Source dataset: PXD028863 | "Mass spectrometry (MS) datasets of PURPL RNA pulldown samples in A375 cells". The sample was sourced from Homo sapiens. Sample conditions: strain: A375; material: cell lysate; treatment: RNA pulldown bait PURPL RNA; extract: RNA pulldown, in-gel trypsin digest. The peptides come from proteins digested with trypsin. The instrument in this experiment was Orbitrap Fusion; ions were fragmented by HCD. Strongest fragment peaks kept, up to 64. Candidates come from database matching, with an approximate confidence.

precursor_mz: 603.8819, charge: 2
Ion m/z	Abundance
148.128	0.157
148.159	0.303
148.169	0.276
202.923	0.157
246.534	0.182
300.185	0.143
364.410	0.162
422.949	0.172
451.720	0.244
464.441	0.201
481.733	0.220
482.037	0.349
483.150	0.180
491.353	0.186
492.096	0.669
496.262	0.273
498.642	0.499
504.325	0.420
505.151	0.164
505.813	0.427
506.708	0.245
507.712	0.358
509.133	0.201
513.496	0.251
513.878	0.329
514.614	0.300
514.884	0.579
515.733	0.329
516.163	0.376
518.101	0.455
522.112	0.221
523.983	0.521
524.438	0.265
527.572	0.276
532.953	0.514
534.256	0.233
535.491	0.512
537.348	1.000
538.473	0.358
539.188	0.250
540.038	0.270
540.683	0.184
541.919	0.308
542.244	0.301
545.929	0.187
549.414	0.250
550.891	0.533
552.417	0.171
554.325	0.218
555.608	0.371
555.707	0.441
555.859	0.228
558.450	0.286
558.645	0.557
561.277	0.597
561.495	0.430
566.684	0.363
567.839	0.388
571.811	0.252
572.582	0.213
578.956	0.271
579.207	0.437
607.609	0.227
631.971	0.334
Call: IKTPPKRPGGR [low]
What each peak is: 537.348 b5